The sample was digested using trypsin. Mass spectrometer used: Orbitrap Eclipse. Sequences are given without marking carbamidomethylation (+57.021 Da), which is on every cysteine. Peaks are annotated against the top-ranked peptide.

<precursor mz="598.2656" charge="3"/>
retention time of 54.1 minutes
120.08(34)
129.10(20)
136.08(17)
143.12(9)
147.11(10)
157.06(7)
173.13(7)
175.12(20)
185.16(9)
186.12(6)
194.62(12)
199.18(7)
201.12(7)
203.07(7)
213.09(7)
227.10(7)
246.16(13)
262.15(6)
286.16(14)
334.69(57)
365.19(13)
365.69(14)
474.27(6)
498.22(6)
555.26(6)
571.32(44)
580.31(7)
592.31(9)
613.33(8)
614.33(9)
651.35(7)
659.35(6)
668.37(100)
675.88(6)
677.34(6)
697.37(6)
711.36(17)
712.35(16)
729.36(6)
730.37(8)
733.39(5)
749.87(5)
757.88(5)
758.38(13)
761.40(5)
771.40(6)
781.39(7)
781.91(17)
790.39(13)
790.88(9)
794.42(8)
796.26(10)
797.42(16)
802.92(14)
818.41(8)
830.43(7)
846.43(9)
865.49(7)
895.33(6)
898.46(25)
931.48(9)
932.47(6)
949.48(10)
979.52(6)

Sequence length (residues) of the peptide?
The peptide is 16 residues long.

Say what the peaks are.
y_1 (175.12) | y_2 (246.16) | y_4 (474.27) | y_5 (571.32) | y_5^2 (286.16) | y_6 (668.37) | y_6^2 (334.69) | y_7 (797.42) | y_8 (898.46) | b_2 (203.07) | b_7 (796.26) | b_8 (895.33) | y_6-NH3 (651.35) | y_9-H2O (979.52) | int(VT-CO) (173.13) | int(VT) (201.12) | int(EP) (227.10) | imm F (120.08)

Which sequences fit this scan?
SDFGCDNVTEPPVEAR [almost certain, 99%]

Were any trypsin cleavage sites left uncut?
Zero missed sites.

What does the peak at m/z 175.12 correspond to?
Assignment for m/z 175.12: y_1, i.e. the last residue (R), charge 1+.